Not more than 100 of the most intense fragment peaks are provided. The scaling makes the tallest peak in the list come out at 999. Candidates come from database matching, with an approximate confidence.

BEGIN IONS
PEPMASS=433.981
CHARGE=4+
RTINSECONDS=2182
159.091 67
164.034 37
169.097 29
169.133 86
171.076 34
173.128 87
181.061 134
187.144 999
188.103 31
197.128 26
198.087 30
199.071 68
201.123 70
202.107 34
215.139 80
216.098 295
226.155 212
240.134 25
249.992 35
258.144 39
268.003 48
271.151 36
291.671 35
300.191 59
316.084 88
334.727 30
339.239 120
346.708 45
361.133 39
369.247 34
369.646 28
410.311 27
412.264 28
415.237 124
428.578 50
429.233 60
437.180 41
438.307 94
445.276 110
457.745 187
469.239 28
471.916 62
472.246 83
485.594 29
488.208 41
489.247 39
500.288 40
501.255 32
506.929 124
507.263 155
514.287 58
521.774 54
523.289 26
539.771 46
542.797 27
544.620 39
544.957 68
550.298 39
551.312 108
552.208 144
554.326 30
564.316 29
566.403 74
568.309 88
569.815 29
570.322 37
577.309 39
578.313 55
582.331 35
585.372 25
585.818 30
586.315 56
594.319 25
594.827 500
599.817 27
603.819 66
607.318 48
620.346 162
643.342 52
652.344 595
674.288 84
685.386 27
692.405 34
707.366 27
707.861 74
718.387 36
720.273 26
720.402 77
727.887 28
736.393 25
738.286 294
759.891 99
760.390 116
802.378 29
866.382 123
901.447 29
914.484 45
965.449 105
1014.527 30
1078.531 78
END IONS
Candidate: TLSQPKIVKWDRDM(+15.99), 99%
Calculated mass: 1731.8978 Da
Intensity explained: 50%
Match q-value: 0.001
Organism: Homo sapiens
Measured neutral mass: 1731.895 Da
Order not shown by the fragments: S3-Q4, R12-D13
Assignments: 187.144 [a2] | 652.344 [y10²⁺] | 738.286 [y5] | 620.346 [y10-CH4SO²⁺] | 507.263 [y12³⁺ 13C] | 552.208 [y4] | 506.929 [y12³⁺] | 866.382 [y6] | 339.239 [PKI internal] | 760.390 [y12²⁺ 13C] | 965.449 [y7] | 759.891 [y12²⁺] | 438.307 [PKIV internal] | 674.288 [y5-CH4SO] | 215.139 [b2] | 1078.531 [y8] | 707.861 [y11-NH3²⁺] | 566.403 [PKIVK internal] | 544.957 [y13³⁺ 13C] | 159.091 [immonium W] | 603.819 [y9²⁺] | 643.342 [y10-H2O²⁺] | 539.771 [y8²⁺] | 437.180 [y3] | 488.208 [y4-CH4SO] | 544.620 [y13³⁺] | 361.133 [y5-NH3²⁺] | 901.447 [y7-CH4SO] | 802.378 [y6-CH4SO] | 369.646 [y5²⁺] | 727.887 [y12-CH4SO²⁺] | 707.366 [y11-H2O²⁺] | 720.273 [y5-H2O] | 197.128 [b2-H2O] | 523.289 [b13³⁺]

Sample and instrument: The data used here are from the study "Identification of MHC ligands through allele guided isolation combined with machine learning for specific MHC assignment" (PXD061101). Organism of origin: Homo sapiens. Sample conditions: strain: LP-1; material: cell line MHC class I immunopeptides; extract: sequential acetonitrile elution (mix). The workflow contained no protease digestion step. The spectra come from Q Exactive, and fragmentation was by HCD.